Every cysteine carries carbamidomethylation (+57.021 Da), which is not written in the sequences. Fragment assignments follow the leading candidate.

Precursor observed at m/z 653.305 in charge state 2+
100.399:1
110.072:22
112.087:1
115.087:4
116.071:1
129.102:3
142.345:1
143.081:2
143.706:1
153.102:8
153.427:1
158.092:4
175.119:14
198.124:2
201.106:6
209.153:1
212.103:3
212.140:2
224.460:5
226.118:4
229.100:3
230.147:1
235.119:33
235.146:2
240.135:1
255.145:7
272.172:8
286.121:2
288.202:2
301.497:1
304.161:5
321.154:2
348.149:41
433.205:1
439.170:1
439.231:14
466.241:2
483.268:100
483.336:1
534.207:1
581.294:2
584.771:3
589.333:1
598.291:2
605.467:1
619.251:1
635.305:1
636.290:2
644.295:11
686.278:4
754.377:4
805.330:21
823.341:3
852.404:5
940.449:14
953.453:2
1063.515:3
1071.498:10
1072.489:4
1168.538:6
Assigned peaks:
* 483.268 = y4
* 348.149 = b3-H2O
* 235.119 = b2
* 110.072 = imm H
* 805.330 = b8-H2O
* 175.119 = y1
* 940.449 = y9
* 644.295 = parent-H2O++
* 1071.498 = y10
* 272.172 = y2
* 255.145 = y2-NH3
* 201.106 = internal PM-CO
* 1168.538 = y11
* 754.377 = y7
* 158.092 = y1-NH3
* 584.771 = y11++
* 823.341 = b8
* 212.103 = internal PN
* 229.100 = internal PM
* 466.241 = y4-NH3
* 598.291 = y5
* 286.121 = internal PMG
* 112.087 = imm R-NH3
* 534.207 = b5-H2O
Best candidate: HPMGEGVDPNPR
ID confidence: high, 99%
Molecular formula: C54H84N18O18S; Calculated monoisotopic mass: 1304.5932 Da; Intensity explained: 77%; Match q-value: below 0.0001; Precursor neutral mass: 1304.595 Da

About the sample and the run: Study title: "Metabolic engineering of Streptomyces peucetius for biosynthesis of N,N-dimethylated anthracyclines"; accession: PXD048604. Sample organism: Streptomyces peucetius subsp. caesius. The proteins underwent trypsin digestion. These are HCD spectra acquired on Q Exactive HF.